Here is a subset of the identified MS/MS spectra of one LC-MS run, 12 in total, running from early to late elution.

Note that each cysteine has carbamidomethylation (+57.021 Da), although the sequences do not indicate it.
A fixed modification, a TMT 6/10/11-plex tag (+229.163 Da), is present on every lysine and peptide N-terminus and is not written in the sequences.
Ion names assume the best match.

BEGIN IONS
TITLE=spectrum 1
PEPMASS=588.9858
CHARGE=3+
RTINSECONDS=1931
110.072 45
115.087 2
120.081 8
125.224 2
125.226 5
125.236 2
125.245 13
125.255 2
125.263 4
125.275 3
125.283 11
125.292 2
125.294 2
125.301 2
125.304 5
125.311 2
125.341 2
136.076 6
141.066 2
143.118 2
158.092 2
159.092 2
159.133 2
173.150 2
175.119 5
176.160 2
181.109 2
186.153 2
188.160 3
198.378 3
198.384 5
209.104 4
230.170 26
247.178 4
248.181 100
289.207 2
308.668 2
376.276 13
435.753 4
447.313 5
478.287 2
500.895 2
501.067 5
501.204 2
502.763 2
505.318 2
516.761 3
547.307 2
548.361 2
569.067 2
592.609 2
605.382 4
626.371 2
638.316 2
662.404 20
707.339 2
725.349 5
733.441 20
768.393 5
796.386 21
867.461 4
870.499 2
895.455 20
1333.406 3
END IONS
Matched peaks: y1 = 376.276; y2 = 447.313; y3 = 548.361; y4 = 605.382; y5 = 662.404; y6 = 733.441; y7 = 870.499; y7++ = 435.753; b2 = 478.287; b3 = 638.316; b4 = 725.349; b5 = 796.386; b6 = 895.455; b7++ = 516.761; b4-H2O = 707.339; a5 = 768.393; a6 = 867.461; H immonium = 110.072; F immonium = 120.081; intact tag = 230.170
Interpretation: FTCSAVHAGGTAK - 0.99
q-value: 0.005
Observed mass: 1763.936 Da
Termini: one end was not made by the enzyme

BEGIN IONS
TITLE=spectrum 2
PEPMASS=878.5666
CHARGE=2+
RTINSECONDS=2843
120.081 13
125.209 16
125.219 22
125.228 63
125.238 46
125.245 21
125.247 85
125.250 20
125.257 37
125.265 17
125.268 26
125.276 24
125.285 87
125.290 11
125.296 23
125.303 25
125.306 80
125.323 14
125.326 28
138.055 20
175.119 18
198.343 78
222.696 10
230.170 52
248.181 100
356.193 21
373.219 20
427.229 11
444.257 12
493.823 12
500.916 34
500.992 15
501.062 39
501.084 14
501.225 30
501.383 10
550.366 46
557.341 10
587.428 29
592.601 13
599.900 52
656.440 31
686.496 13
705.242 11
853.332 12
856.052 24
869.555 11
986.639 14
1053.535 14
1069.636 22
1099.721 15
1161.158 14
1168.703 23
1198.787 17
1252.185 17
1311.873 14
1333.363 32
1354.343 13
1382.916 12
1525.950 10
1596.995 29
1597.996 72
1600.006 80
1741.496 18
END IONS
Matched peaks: y1 = 175.119; y3 = 373.219; y4 = 444.257; y5 = 557.341; y10 = 1069.636; y11 = 1168.703; b1 = 587.428; b2 = 686.496; b5 = 986.639; b6 = 1099.721; b6++ = 550.366; b7 = 1198.787; b7++ = 599.900; b8 = 1311.873; b8++ = 656.440; b9 = 1382.916; y3-NH3 = 356.193; y4-NH3 = 427.229; prec-NH3++ = 869.555; intact tag = 230.170
Interpretation: KVTQALVLAPTR selected as M+1 - 0.99
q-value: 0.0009
Observed mass: 1755.119 Da (M+1 peak)

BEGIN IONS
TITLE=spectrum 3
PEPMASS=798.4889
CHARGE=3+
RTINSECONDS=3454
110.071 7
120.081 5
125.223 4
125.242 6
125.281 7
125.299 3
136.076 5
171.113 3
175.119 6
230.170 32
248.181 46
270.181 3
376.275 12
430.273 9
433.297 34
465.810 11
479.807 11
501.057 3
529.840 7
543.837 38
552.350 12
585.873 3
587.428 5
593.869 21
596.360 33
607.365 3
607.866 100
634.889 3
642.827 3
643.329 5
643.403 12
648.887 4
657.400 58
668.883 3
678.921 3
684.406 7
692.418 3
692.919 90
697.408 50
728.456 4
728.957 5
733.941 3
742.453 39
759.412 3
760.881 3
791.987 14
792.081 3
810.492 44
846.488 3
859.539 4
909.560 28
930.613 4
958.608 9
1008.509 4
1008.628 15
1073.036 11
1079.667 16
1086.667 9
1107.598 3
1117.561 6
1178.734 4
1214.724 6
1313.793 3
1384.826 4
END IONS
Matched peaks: y1 = 376.275; y2 = 433.297; y3 = 596.360; y4 = 697.408; y5 = 810.492; y6 = 909.560; y7 = 1008.628; y8 = 1079.667; y9 = 1178.734; b1 = 587.428; b4 = 859.539; b4++ = 430.273; b5 = 958.608; b5++ = 479.807; b6 = 1086.667; b6++ = 543.837; b7 = 1214.724; b7++ = 607.866; b8 = 1313.793; b8++ = 657.400; b9 = 1384.826; b9++ = 692.919; b10++ = 742.453; b11++ = 791.987; b8-NH3++ = 648.887; b9-NH3++ = 684.406; b10-NH3++ = 733.941; a5 = 930.613; int(VA) = 171.113; int(VAV) = 270.181; Y immonium = 136.076; intact tag = 230.170
Interpretation: KSQGVQQVAVVITYGK selected as M+1 - 0.99
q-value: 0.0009
Observed mass: 2392.445 Da (M+1 peak)

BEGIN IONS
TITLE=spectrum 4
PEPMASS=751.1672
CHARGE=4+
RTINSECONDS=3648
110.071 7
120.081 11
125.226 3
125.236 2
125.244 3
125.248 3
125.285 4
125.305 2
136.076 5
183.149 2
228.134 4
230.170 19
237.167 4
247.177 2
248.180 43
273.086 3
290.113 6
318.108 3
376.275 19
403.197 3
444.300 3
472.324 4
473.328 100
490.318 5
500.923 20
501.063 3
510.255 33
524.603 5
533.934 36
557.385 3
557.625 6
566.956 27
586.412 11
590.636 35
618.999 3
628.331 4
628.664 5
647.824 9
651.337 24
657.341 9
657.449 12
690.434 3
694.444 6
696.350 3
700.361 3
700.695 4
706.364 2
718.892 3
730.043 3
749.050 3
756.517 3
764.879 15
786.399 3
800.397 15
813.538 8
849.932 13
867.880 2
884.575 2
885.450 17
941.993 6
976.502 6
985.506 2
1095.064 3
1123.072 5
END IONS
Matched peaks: y1 = 376.275; y2 = 473.328; y2++ = 237.167; y3 = 586.412; y4 = 657.449; y5 = 756.517; y6 = 813.538; y7 = 884.575; b9++ = 647.824; b10++ = 696.350; b11++ = 764.879; b11+++ = 510.255; b12++ = 800.397; b12+++ = 533.934; b13++ = 849.932; b13+++ = 566.956; b14++ = 885.450; b14+++ = 590.636; b15++ = 941.993; b15+++ = 628.331; b16++ = 985.506; b16+++ = 657.341; b17+++ = 706.364; b18+++ = 730.043; b19++ = 1123.072; b19+++ = 749.050; b16-H2O++ = 976.502; int(AGV) = 228.134; H immonium = 110.071; F immonium = 120.081; Y immonium = 136.076; intact tag = 230.170; b15+++ iso1 = 628.664
Interpretation: CTYRPTQTGPHAVAISFAGVAIPK selected as M+1 - 0.99
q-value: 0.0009
Observed mass: 3000.640 Da (M+1 peak)

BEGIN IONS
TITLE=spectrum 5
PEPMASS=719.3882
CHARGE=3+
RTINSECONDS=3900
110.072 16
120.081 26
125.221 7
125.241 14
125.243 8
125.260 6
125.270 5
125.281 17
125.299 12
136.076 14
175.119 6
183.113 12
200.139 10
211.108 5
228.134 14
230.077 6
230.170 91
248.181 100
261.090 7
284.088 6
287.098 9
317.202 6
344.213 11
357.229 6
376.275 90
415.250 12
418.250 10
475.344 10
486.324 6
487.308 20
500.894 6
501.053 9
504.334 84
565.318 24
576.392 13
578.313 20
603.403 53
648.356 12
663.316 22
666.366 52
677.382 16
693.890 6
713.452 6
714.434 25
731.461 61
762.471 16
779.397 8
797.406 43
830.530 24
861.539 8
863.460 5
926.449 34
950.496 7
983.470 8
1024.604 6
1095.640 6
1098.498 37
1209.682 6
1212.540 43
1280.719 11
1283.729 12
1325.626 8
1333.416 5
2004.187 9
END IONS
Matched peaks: y1 = 376.275; y2 = 504.334; y3 = 603.403; y4 = 731.461; y5 = 830.530; b1 = 317.202; b2 = 418.250; b3 = 565.318; b4 = 666.366; b5 = 797.406; b6 = 926.449; b7 = 983.470; b8 = 1098.498; b9 = 1212.540; b10 = 1325.626; y2-H2O = 486.324; y2-NH3 = 487.308; y4-H2O = 713.452; y4-NH3 = 714.434; b4-H2O = 648.356; b5-H2O = 779.397; int(NL-CO) = 200.139; int(NL) = 228.134; int(DN) = 230.077; int(ME) = 261.090; int(GDN) = 287.098; F immonium = 120.081; intact tag = 230.170
Interpretation: STFTMEGDNLVQVQK selected as M+1 - 0.99
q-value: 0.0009
Observed mass: 2155.143 Da (M+1 peak)

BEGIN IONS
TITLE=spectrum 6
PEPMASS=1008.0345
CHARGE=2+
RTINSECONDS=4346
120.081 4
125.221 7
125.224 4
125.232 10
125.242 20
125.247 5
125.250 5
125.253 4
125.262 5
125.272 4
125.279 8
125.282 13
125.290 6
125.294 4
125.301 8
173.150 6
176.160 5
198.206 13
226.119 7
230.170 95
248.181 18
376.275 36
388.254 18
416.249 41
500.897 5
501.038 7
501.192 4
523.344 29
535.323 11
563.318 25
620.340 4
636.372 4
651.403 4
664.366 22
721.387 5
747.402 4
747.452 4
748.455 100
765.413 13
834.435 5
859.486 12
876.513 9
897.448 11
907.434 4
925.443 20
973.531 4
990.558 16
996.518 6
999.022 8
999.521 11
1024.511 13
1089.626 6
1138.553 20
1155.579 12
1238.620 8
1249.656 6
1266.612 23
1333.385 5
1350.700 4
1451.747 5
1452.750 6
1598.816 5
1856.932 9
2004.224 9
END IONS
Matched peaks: y1 = 376.275; y2 = 523.344; y3 = 651.403; y4 = 748.455; y5 = 876.513; y6 = 990.558; y7 = 1089.626; y8 = 1249.656; y9 = 1350.700; y10 = 1451.747; y11 = 1598.816; b1 = 416.249; b2 = 563.318; b3 = 664.366; b4 = 765.413; b5 = 925.443; b6 = 1024.511; b7 = 1138.553; b8 = 1266.612; y5-NH3 = 859.486; y6-NH3 = 973.531; b4-H2O = 747.402; b5-H2O = 907.434; a1 = 388.254; a2 = 535.323; a3 = 636.372; a5 = 897.448; a6 = 996.518; a8 = 1238.620; prec-NH3++ = 999.022; int(QP) = 226.119; F immonium = 120.081; intact tag = 230.170; prec-NH3++ iso1 = 999.521; y10 iso1 = 1452.750
Interpretation: WFTTCVNQPQFK selected as M+1 - 0.99
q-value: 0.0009
Observed mass: 2014.054 Da (M+1 peak)

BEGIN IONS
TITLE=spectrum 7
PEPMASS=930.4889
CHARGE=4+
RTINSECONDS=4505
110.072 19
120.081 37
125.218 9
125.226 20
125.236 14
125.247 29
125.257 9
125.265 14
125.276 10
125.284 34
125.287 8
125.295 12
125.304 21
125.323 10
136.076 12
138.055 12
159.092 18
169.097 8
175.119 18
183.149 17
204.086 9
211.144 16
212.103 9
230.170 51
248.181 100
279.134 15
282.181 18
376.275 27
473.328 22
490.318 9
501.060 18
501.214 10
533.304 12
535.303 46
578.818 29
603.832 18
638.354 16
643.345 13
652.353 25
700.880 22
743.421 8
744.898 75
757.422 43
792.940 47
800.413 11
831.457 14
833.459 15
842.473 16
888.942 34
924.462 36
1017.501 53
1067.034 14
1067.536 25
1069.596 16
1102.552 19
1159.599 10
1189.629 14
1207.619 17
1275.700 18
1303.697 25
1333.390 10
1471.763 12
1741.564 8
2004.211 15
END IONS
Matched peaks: y1 = 175.119; y5 = 533.304; y11++ = 603.832; y15++ = 744.898; y17++ = 888.942; y18++ = 924.462; y19++ = 1017.501; y20++ = 1067.034; y21++ = 1102.552; y23++ = 1207.619; b7 = 1069.596; b7++ = 535.303; b8++ = 578.818; b9 = 1303.697; b9++ = 652.353; b10++ = 700.880; b11++ = 757.422; b12++ = 792.940; b13++ = 842.473; y11-NH3 = 1189.629; y15-NH3 = 1471.763; y16-NH3++ = 800.413; b9-H2O++ = 643.345; a9 = 1275.700; int(AP) = 169.097; int(PL-CO) = 183.149; int(PL) = 211.144; int(PGG) = 212.103; int(PLA) = 282.181; F immonium = 120.081; W immonium = 159.092; intact tag = 230.170; y20++ iso1 = 1067.536
Interpretation: RPQPFVDSFPLAVWACQPGGAPPPRPEASLSR selected as M+2 - 0.90
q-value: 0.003
Observed mass: 3717.926 Da (M+2 peak)

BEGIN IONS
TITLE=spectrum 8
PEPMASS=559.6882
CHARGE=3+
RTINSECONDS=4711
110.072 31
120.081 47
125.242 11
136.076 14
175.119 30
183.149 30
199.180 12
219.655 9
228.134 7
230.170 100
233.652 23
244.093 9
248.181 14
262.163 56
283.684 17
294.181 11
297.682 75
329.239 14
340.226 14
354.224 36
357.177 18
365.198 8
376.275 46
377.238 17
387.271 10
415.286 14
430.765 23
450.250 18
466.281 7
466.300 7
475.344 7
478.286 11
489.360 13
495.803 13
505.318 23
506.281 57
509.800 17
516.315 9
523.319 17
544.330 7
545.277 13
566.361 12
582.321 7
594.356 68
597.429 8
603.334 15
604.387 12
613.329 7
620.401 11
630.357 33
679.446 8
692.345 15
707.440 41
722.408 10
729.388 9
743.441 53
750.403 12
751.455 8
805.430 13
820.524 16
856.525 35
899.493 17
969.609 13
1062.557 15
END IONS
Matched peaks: y1 = 175.119; y3 = 387.271; y4 = 516.315; y5 = 630.357; y6 = 743.441; y7 = 856.525; y8 = 969.609; b1 = 329.239; b2 = 466.300; b2++ = 233.652; b3 = 523.319; b3++ = 262.163; b4 = 594.356; b4++ = 297.682; b5 = 707.440; b5++ = 354.224; b6 = 820.524; y5-NH3 = 613.329; a4 = 566.361; a5 = 679.446; int(LN) = 228.134; int(NE) = 244.093; int(LNE) = 357.177; H immonium = 110.072; intact tag = 230.170
Interpretation: VHGALLILNELVR selected as M+1 - 0.99
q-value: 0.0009
Observed mass: 1676.043 Da (M+1 peak)

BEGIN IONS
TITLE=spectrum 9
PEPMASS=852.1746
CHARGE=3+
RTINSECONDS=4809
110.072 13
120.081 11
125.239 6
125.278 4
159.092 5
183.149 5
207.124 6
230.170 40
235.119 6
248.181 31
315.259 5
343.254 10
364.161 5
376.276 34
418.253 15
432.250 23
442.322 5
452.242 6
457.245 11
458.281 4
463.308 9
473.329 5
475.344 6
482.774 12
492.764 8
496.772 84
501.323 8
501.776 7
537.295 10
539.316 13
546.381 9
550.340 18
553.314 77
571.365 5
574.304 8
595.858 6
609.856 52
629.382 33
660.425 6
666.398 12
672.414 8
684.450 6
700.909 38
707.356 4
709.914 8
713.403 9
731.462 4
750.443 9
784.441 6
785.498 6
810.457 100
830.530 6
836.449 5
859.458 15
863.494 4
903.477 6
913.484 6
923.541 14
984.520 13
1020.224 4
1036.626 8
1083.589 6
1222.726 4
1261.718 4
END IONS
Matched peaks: y1 = 376.276; y2 = 463.308; y3 = 550.340; y4 = 713.403; y5 = 810.457; y6 = 923.541; y7 = 1036.626; y9 = 1222.726; b3 = 501.323; b4 = 629.382; b6 = 863.494; b6++ = 432.250; b7++ = 496.772; b8++ = 553.314; b9++ = 609.856; b10++ = 666.398; b11++ = 709.914; b11-H2O++ = 700.909; b12-H2O++ = 750.443; a3 = 473.329; int(PH-CO) = 207.124; int(PH) = 235.119; int(PHE) = 364.161; H immonium = 110.072; intact tag = 230.170
Interpretation: TAVQPHEILLSVLIPYSSK selected as M+1 - 0.99
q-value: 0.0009
Observed mass: 2553.502 Da (M+1 peak)

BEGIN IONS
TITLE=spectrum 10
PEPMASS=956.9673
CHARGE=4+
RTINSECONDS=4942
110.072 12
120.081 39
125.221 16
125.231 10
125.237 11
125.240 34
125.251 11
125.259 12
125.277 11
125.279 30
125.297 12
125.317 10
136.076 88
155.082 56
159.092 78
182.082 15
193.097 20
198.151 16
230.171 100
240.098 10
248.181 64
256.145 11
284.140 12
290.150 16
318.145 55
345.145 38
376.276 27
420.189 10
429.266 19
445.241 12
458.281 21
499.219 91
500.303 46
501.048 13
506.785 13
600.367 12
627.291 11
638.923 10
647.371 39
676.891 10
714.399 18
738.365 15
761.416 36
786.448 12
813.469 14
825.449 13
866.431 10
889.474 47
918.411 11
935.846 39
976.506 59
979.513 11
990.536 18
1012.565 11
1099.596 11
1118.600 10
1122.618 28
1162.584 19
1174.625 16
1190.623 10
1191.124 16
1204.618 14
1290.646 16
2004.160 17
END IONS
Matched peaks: y1 = 182.082; y2 = 345.145; y4 = 499.219; b2 = 429.266; b3 = 500.303; b4 = 647.371; b5 = 761.416; b6 = 889.474; b7 = 976.506; b8 = 1162.584; b9 = 1290.646; b16++ = 1204.618; int(PG) = 155.082; int(PW-CO) = 256.145; int(PW) = 284.140; int(PGY) = 318.145; int(QQY) = 420.189; int(NQK) = 600.367; int(PWSQQ) = 627.291; int(WNQK) = 786.448; F immonium = 120.081; Y immonium = 136.076; W immonium = 159.092; intact tag = 230.171
Interpretation: AQAFNQSWQQGFWNQKPWSQQYQPGYY selected as M+1 - 0.95
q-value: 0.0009
Observed mass: 3823.840 Da (M+1 peak)

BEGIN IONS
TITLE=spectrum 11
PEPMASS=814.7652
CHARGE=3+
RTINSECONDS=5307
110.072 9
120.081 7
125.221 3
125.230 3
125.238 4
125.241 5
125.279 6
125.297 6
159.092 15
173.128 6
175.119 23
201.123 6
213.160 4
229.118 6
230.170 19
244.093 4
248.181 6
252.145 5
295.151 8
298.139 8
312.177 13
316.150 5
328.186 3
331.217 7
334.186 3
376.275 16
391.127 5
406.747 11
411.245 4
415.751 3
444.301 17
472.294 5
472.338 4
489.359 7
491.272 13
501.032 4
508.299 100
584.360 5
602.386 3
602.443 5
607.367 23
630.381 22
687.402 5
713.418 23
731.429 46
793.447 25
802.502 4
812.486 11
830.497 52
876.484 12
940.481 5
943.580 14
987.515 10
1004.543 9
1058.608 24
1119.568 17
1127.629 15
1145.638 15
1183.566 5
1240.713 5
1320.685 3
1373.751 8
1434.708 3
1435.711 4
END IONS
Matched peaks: y1 = 175.119; y2 = 312.177; y3 = 411.245; y4 = 508.299; y5 = 607.367; y6 = 793.447; y7 = 940.481; y9 = 1183.566; b1 = 331.217; b2 = 444.301; b3 = 630.381; b4 = 731.429; b5 = 830.497; b6 = 943.580; b7 = 1058.608; b8 = 1145.638; b10 = 1373.751; y2-NH3 = 295.151; y4-NH3 = 491.272; y7-CH4SO = 876.484; y8-CH4SO = 1004.543; y9-CH4SO = 1119.568; y12-CH4SO = 1434.708; b4-H2O = 713.418; b5-H2O = 812.486; b8-H2O = 1127.629; b9-H2O = 1240.713; a3 = 602.386; a5 = 802.502; int(TV-CO) = 173.128; int(TV) = 201.123; int(VL) = 213.160; int(LD) = 229.118; int(DQ) = 244.093; int(LDS-H2O) = 298.139; int(LDS) = 316.150; int(VLD) = 328.186; int(PVH) = 334.186; int(DQM[+15.9949]) = 391.127; H immonium = 110.072; W immonium = 159.092; intact tag = 230.170; y12-CH4SO iso1 = 1435.711
Interpretation: TLWTVLDSIDQM[+15.9949]WVPVHR selected as M+1 - 0.99
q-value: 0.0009
Observed mass: 2441.274 Da (M+1 peak)

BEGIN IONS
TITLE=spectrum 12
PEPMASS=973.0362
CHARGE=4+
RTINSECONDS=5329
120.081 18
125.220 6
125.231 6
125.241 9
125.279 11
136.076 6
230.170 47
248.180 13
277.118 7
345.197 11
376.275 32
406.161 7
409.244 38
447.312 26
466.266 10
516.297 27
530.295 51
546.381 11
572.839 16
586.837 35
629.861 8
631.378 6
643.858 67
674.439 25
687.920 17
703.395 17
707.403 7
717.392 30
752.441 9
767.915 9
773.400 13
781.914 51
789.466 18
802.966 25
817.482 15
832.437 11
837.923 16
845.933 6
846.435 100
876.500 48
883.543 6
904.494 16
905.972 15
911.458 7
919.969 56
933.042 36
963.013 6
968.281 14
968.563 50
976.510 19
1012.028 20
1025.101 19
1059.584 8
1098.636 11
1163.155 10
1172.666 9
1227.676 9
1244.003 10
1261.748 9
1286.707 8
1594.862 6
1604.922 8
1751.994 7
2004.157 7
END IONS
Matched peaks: y1 = 376.275; y2 = 447.312; y3 = 546.381; y4 = 674.439; y5 = 789.466; y6 = 904.494; y7 = 1261.748; y7++ = 631.378; y8++ = 687.920; y9++ = 752.441; y10 = 1604.922; y10++ = 802.966; y11 = 1751.994; y11++ = 876.500; y12++ = 933.042; y13++ = 968.563; y14++ = 1025.101; y15++ = 1098.636; y16++ = 1163.155; y17++ = 1227.676; b1 = 345.197; b3 = 817.482; b3++ = 409.244; b4++ = 466.266; b5 = 1059.584; b5++ = 530.295; b6 = 1172.666; b6++ = 586.837; b7 = 1286.707; b7++ = 643.858; b8++ = 717.392; b9++ = 781.914; b10++ = 846.435; b11++ = 919.969; b12++ = 976.510; b13++ = 1012.028; b9-NH3++ = 773.400; b10-NH3++ = 837.923; b11-NH3++ = 911.458; prec-NH3++++ = 968.281; int(FE) = 277.118; int(FEE) = 406.161; F immonium = 120.081; intact tag = 230.170
Interpretation: DKDNQLNFEEFIAIFTELKDDQVAK selected as M+2 - 0.99
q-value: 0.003
Observed mass: 3888.116 Da (M+2 peak)

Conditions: Origin (species): Gadus morhua. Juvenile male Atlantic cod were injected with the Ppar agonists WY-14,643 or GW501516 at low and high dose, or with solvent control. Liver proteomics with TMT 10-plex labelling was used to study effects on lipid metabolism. Sample conditions: material: liver. Protease: trypsin. Setup: Q Exactive, HCD.